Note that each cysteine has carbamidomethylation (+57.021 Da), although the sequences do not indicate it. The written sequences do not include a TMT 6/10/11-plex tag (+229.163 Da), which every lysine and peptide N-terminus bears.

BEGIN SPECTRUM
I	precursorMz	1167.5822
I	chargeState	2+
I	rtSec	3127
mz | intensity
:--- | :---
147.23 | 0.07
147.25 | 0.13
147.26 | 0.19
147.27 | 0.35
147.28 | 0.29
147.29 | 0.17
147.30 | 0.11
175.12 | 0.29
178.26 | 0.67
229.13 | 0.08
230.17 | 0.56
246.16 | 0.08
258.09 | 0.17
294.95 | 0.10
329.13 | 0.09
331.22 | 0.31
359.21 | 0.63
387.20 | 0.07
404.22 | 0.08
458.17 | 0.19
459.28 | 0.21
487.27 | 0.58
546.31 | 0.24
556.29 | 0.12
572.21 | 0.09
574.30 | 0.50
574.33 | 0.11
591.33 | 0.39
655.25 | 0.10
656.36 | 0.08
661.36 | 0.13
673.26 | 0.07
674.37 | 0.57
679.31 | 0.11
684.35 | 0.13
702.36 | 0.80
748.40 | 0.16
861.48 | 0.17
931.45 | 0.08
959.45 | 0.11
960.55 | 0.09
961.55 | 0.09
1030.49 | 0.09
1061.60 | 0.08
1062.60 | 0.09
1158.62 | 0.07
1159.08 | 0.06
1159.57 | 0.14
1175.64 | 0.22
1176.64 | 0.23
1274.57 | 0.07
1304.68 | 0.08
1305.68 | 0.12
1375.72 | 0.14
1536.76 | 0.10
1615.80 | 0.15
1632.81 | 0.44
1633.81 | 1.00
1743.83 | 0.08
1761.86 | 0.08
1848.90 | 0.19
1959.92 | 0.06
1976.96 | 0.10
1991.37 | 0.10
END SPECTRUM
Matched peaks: 175.12: y1, 246.16: y2, 404.22: y4, 574.33: y6, 661.36: y7, 748.40: y8, 861.48: y9, 960.55: y10, 1061.60: y11, 1175.64: y12, 1304.68: y13, 1375.72: y14, 1632.81: y16, 359.21: b1, 487.27: b2, 574.30: b3, 702.36: b4, 959.45: b6, 1030.49: b7, 229.13: y2-17, 387.20: y4-17, 1158.62: y12-17, 556.29: b3-18, 684.35: b4-18, 331.22: a1, 459.28: a2, 546.31: a3, 674.37: a4, 931.45: a6, 1159.08: precursor-17^2, 258.09: PC internal, 329.13: PCA internal, 458.17: PCAE internal, 572.21: PCAEN internal, 673.26: PCAENT internal, 230.17: cleaved tag, 961.55: y10 M+1, 1062.60: y11 M+1, 1159.57: precursor-17^2 M+1, 1176.64: y12 M+1, 1305.68: y13 M+1
Best match: EQSQPCAENTVLSSGLSAAR (confidence 0.99)
Modifications: only the fixed ones
Precursor mass error: +0.6 ppm
Order not shown by the fragments: P5-C6, G15-L16, S17-A18

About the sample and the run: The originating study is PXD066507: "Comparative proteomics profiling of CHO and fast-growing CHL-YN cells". The analysed material came from Cricetulus griseus. Sample conditions: tmt channels: CHO-K1-IgG cells, CHL-YN-IgG cells, lung tissue (triplicates); fraction: 23. Peptides were produced with trypsin as the protease. For these measurements the instrument was Orbitrap Fusion Lumos and fragmentation was done by HCD.